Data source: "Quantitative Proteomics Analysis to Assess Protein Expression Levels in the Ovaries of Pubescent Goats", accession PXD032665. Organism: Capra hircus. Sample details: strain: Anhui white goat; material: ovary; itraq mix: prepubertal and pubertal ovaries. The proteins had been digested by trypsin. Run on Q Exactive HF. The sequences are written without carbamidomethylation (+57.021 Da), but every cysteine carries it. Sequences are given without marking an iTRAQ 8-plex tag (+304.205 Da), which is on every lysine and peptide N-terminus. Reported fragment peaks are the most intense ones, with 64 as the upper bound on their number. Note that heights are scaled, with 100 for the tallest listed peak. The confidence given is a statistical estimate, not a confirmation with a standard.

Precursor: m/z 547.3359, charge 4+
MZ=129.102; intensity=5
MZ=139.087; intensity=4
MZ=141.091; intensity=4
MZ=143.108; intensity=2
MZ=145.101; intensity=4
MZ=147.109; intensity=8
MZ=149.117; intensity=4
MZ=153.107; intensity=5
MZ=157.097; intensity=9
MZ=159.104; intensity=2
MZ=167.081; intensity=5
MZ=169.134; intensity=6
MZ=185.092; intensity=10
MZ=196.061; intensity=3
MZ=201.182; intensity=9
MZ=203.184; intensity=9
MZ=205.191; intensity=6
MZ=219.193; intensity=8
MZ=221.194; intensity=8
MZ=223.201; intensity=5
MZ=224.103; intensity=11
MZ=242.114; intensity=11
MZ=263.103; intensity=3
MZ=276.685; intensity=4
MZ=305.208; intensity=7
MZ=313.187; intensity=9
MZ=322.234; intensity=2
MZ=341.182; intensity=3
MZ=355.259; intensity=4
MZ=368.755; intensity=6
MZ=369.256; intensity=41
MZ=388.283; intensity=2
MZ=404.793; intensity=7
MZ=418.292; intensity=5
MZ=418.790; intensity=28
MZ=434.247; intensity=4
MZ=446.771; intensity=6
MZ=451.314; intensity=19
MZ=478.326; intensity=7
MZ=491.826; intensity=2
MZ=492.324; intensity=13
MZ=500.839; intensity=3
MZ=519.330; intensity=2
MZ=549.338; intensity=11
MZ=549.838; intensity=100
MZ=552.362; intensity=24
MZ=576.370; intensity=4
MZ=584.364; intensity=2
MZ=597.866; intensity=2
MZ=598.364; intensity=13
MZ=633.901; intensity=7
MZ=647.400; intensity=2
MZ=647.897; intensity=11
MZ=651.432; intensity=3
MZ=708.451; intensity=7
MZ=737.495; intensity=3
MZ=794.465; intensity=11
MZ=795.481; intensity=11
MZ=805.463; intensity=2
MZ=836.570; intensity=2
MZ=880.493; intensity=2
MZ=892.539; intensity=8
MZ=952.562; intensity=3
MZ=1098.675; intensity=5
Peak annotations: y1 at 451.31 | y2 at 552.36 | y2++ at 276.69 | y3 at 651.43 | y4 at 708.45 | y5 at 795.48 | y6 at 892.54 | y6++ at 446.77 | b1++ at 369.26 | b2 at 836.57 | b2++ at 418.79 | b3++ at 492.32 | b4 at 1098.68 | b4++ at 549.84 | b5++ at 598.36 | b6++ at 647.90 | int. GV-CO at 129.10 | int. GV at 157.10 | int. PS-H2O at 167.08 | int. PS at 185.09 | int. PSG-H2O at 224.10 | int. PSG at 242.11 | int. FD at 263.10 | whole tag at 305.21
Best hit: KVFDPVPSGVTK (prob. 99%)
Intensity explained: 65%
Stretches of unproven order: none